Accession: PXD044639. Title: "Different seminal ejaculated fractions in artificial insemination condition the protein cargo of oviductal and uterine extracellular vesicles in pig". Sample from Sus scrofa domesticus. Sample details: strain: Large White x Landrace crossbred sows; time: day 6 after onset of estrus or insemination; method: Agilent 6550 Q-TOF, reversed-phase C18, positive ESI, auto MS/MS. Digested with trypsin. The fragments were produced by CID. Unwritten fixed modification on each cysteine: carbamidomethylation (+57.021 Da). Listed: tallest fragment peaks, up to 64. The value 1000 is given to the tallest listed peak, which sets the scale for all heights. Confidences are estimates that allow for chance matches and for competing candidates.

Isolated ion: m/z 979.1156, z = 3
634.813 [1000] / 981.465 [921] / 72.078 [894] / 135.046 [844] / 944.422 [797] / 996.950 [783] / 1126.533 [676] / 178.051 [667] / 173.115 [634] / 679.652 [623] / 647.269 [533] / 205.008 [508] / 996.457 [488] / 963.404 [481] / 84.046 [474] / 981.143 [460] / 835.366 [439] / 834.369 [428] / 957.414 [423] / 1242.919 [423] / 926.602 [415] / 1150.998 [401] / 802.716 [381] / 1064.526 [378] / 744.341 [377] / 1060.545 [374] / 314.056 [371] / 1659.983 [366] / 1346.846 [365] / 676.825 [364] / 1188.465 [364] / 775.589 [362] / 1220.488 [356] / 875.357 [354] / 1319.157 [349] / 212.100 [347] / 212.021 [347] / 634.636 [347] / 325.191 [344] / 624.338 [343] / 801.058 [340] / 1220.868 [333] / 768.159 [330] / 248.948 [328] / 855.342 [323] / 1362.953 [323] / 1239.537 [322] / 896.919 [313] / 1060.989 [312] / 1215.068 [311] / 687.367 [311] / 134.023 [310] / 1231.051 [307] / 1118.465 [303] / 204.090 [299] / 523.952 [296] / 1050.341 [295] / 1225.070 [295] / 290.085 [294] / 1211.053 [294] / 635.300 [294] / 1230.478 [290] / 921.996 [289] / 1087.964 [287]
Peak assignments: 634.813: y(13) 2+, 944.422: y(10), 996.950: b(19) 2+ isotope, 1126.533: b(11), 996.457: b(19) 2+, 834.369: b(16) 2+, 744.341: y(8), 676.825: b(13) 2+, 1060.989: b(20) 2+
Hits:
- VAGESQKPAEEPEGEEPNLEAGPEAADGK 60%
Precursor neutral mass: 2934.325 Da